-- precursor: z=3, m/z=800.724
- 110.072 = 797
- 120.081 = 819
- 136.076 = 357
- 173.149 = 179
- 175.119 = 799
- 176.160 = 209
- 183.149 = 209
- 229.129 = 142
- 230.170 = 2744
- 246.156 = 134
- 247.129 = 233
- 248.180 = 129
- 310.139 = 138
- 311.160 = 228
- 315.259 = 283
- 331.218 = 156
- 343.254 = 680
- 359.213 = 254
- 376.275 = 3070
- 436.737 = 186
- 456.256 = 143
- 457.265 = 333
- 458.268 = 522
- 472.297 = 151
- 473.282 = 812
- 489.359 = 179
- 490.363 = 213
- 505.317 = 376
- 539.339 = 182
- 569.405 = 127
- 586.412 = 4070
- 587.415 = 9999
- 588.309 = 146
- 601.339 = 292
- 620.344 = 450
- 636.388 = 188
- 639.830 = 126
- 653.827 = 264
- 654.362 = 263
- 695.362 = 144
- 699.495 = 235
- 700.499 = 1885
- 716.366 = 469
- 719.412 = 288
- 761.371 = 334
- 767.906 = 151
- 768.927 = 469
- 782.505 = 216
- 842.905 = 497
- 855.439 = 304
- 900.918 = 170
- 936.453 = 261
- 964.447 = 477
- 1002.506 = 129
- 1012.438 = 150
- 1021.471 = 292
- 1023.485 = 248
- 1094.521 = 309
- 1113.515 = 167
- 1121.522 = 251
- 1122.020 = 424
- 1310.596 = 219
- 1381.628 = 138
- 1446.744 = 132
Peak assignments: F immonium = 120.081, Y immonium = 136.076, y1 = 175.119, y2-NH3 = 229.129, intact tag = 230.170, y2 = 246.156, a1 = 331.218, b1 = 359.213, b5++ = 436.737, y4-NH3 = 456.256, b2 = 472.297, y4 = 473.282, y5 = 588.309, b3 = 601.339, b9++ = 653.827, b4 = 716.366, b12++ = 761.371, b13++ = 842.905, b5-NH3 = 855.439, y8 = 936.453, b15++ = 964.447, b6-NH3 = 1002.506, b16++ = 1021.471, y9 = 1023.485, y10 = 1094.521, y12 = 1310.596, y13 = 1381.628
Call: [TMT6plex]-ELEDRFASEASGYQDNIAR (secure, 99%)
Chemical formula: C99[13C]4H159N28[15N]O37
Protein: Desmin (DES, A0A3Q2H6B4)
Location: 350-368
Taxon: Equus caballus
Measured neutral mass: 2399.150 Da
Stretches of unproven order: S8-E9

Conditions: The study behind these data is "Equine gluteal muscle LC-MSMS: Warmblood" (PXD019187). This one is from Equus caballus. Sample details: strain: Warmblood; material: gluteus medius muscle; mixed groups: myofibrillar myopathy and control horses in one TMT10 set; extract: RIPA buffer protein extract, tryptic peptides. The peptides result from digestion with trypsin. The peptides were measured on Q Exactive HF.